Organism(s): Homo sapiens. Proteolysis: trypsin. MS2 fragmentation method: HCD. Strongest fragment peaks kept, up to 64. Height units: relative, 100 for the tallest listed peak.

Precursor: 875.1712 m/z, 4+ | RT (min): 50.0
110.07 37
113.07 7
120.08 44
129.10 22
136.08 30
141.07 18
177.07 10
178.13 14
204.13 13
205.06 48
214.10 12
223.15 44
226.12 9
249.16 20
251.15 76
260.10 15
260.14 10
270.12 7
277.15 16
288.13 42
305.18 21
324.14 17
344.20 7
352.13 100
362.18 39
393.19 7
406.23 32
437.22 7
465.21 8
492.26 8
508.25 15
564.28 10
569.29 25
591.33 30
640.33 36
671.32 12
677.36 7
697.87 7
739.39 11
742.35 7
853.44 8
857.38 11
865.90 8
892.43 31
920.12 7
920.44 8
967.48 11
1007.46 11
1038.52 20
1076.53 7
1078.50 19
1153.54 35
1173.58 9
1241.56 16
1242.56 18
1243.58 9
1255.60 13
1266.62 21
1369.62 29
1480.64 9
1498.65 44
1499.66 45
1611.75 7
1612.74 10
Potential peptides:
1. M[Oxidation]GFLYLTFYGHTWQVQDKIDANNVAYTTGK | almost certain
Modified residues: oxidation on M1
Formula: C161H233N39O47S
Theoretical neutral mass: 3496.6762 Da
Bond coverage: 17 of 29
Source protein: Gamma-butyrobetaine dioxygenase (BBOX1, O75936)
Protein positions: 169-198
Protein's organism: Homo sapiens
Residues whose order the peaks leave open: M1-G2, Y5-Y9, G10-H11, T12-D17, G29-K30
Fragment ions: 110.07: immonium H | 120.08: immonium F | 129.10: y1-H2O | 136.08: immonium Y | 141.07: b2-CH4SO | 177.07: a2 | 204.13: y2 | 205.06: b2 | 249.16: LY-CO internal | 277.15: LY internal | 288.13: b3-CH4SO | 305.18: y3 | 324.14: a3 | 352.13: b3 | 406.23: y4 | 465.21: b4 | 564.28: b5-CH4SO | 569.29: y5 | 640.33: y6 | 677.36: b6-CH4SO | 697.87: y13++ | 739.39: y7 | 853.44: y8 | 920.44: b23+++ | 967.48: y9 | 1038.52: y10 | 1076.53: y19++ | 1153.54: y11 | 1173.58: y21++ | 1266.62: y12